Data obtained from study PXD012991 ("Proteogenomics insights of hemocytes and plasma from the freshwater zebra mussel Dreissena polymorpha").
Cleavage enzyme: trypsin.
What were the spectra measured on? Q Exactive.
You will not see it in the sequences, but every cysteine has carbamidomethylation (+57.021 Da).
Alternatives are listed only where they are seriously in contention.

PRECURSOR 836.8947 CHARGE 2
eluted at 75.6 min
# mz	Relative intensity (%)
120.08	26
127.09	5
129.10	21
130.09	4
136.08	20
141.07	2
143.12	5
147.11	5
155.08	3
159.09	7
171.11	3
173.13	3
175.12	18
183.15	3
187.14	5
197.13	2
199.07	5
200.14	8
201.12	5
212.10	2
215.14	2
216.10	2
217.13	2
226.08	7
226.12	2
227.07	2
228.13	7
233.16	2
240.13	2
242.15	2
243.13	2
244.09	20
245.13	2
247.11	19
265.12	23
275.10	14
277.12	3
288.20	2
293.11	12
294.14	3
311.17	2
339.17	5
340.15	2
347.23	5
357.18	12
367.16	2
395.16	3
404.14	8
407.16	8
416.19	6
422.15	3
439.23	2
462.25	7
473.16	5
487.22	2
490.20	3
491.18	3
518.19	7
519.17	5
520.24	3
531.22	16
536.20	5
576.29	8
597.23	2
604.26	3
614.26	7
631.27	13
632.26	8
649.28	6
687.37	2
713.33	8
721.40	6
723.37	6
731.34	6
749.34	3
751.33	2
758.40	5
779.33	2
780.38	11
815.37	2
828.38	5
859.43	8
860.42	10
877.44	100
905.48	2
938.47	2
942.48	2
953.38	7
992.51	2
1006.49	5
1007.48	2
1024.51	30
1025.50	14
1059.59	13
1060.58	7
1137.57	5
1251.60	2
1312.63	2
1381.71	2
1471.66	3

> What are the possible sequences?
EYENLFPGFNDTVK
ID confidence: 99%

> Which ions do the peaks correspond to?
120.08 -> immonium F; 127.09 -> internal PG-CO; 129.10 -> y1-H2O+; 130.09 -> y1-NH3+; 136.08 -> immonium Y; 147.11 -> y1+; 155.08 -> internal PG; 173.13 -> internal TV-CO; 200.14 -> internal NL-CO; 201.12 -> internal TV; 216.10 -> internal EN-CO; 217.13 -> internal FP-CO; 226.08 -> internal EN-H2O; 228.13 -> internal NL; 244.09 -> internal EN; 245.13 -> internal FP; 265.12 -> a2+; 275.10 -> b2-H2O+; 293.11 -> b2+; 339.17 -> internal ENL-H2O; 347.23 -> y3+; 357.18 -> internal ENL; 404.14 -> b3-H2O+; 407.16 -> internal YEN; 416.19 -> internal PGFN; 422.15 -> b3+; 439.23 -> y8++; 462.25 -> y4+; 518.19 -> b4-H2O+; 519.17 -> b4-NH3+; 520.24 -> internal YENL; 531.22 -> internal PGFND; 536.20 -> b4+; 576.29 -> y5+; 631.27 -> b5-H2O+; 632.26 -> b5-NH3+; 649.28 -> b5+; 723.37 -> y6+; 779.33 -> b6-NH3+; 780.38 -> y7+; 828.38 -> p-NH3++; 859.43 -> y8-H2O+; 860.42 -> y8-NH3+; 877.44 -> y8+; 1006.49 -> y9-H2O+; 1007.48 -> y9-NH3+; 1024.51 -> y9+

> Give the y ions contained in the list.
y1, y3, y4, y5, y6, y7, y8 and y9.

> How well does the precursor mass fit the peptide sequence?
m/z calculated: 836.8963. Resulting error: -1.9 ppm.

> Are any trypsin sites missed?
The peptide contains none.

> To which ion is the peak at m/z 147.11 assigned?
m/z 147.11 is labelled y1+, which refers to the last residue (K), charge 1+.